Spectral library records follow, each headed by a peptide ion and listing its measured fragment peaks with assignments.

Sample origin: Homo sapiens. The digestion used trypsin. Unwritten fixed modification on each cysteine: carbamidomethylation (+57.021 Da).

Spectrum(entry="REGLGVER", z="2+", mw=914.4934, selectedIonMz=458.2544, ms2={223.118: 1, 229.120: 1, 268.141: (2, "b2-H2O"), 286.157: (2, "b2"), 322.187: 1, 403.231: (6, "y3"), 406.218: 2, 406.229: 1, 441.237: 2, 460.206: 1, 485.281: (2, "a5"), 496.254: (2, "b5-NH3"), 513.275: (12, "b5"), 514.256: 1, 532.273: 6, 584.353: (3, "a6"), 612.345: (14, "b6"), 614.313: 1, 631.341: 13, 632.315: 1, 697.391: 1, 713.395: (8, "a7"), 740.413: 1, 741.385: (8, "b7"), 759.402: (6, "y7"), 770.412: 7, 856.459: 2, 897.475: 4, 915.500: (100, "p")})
Match probability: 0.90